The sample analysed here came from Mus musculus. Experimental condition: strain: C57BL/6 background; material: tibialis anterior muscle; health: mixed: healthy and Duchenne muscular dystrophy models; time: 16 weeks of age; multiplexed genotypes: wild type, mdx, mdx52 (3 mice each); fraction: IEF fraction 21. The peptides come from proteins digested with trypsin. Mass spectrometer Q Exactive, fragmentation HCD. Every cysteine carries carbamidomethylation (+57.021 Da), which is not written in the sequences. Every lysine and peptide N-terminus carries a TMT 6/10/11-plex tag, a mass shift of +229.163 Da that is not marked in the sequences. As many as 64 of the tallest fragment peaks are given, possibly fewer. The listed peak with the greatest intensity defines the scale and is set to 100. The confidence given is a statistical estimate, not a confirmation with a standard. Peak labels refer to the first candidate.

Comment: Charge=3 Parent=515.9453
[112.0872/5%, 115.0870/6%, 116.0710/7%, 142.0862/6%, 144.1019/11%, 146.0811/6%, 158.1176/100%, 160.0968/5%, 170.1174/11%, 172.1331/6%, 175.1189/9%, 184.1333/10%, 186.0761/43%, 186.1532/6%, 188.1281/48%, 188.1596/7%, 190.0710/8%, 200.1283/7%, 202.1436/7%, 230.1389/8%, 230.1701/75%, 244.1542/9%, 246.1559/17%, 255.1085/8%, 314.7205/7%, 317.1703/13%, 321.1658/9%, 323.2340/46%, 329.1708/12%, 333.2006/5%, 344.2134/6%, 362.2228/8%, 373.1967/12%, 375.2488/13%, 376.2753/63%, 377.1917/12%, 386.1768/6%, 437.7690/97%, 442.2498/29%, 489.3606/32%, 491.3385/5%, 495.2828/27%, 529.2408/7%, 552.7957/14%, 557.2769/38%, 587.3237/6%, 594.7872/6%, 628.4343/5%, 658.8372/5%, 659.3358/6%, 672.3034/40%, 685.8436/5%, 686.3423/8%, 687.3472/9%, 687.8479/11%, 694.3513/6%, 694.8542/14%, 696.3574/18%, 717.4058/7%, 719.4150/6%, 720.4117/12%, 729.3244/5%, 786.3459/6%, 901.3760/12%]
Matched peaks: 112.09: imm(R-NH3) | 230.17: tag ion | 314.72: y(3)-NH3^2 | 323.23: y(3)^2 | 376.28: y(1) | 386.18: int GGDR | 437.77: y(6)^2 | 442.25: b(2) | 489.36: y(2) | 495.28: y(7)^2 | 529.24: b(8)^2 | 552.80: y(8)^2 | 557.28: b(3) | 628.43: y(3)-NH3 | 672.30: b(4) | 729.32: b(5) | 786.35: b(6) | 901.38: b(7)
Best hit: PDDDGGDRIK (99%)
Mods: only the fixed ones
Intensity explained: 48%
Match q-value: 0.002
Source protein: Titin (Ttn, A2ASS6)
Neutral mass: 1544.814 Da